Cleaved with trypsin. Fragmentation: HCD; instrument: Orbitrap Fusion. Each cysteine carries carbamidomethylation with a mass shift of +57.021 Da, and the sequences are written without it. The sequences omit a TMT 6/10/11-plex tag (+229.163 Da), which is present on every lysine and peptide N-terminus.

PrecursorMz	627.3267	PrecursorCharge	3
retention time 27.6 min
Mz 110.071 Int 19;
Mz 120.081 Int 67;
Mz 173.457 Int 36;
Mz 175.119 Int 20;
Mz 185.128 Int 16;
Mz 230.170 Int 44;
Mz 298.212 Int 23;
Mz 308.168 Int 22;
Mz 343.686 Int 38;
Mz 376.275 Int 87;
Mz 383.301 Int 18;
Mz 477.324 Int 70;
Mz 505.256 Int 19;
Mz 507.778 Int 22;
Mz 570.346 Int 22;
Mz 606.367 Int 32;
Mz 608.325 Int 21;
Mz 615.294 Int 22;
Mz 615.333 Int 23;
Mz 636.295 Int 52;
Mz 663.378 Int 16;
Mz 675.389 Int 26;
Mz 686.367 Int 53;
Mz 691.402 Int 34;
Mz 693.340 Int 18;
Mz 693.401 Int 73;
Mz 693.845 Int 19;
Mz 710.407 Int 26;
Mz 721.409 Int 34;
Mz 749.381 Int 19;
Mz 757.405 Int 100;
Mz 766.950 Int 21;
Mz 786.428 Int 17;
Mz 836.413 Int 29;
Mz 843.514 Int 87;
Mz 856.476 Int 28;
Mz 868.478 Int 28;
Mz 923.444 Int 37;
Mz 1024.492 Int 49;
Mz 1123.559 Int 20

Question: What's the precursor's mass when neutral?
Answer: First m/z − 1.00728, then × 3: 1878.958 Da.

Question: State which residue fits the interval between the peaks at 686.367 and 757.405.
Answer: The gap amounts to 71.038; the matching residue is alanine (A) at residue mass 71.037.

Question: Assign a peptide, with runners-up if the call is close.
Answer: EQQAAVTSSIMQAMR
Conf.: very strong

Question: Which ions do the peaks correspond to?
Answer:
175.119 → y1
505.256 → y4
636.295 → y5
749.381 → y6
836.413 → y7
923.444 → y8
1024.492 → y9
1123.559 → y10
615.333 → b3
686.367 → b4
757.405 → b5
856.476 → b6
230.170 → tag ion